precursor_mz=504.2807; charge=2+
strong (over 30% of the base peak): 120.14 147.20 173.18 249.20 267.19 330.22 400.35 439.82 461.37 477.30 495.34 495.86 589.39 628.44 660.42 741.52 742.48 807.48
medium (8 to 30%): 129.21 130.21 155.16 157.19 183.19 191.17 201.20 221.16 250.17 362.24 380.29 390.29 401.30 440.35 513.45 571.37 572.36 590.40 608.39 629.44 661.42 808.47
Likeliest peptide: EHIDIPGVK
Conf.: 0.99
PTMs: none; Calculated mass: 1006.5447 Da; Matched intensity: 45%; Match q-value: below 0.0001; Precursor neutral mass: 1006.547 Da
Matched peaks:
147.20: y(1)
400.35: y(4)
513.45: y(5)
628.44: y(6)
741.52: y(7)
439.82: y(8)^2
267.19: b(2)
380.29: b(3)
608.39: b(5)
129.21: y(1)-H2O
249.20: b(2)-H2O
362.24: b(3)-H2O
477.30: b(4)-H2O
401.30: y(4) isotope
629.44: y(6) isotope
742.48: y(7) isotope

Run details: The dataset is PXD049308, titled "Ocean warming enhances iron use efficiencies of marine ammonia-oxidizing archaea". The biological material was derived from Nitrosopumilus maritimus SCM1. Sample details: strain: SCM1; material: whole cells; medium: trace metal clean medium with 1 mM ammonia. Digest: trypsin. Recorded on Orbitrap Fusion. Low-resolution MS/MS; allow 0.5 m/z on fragment masses.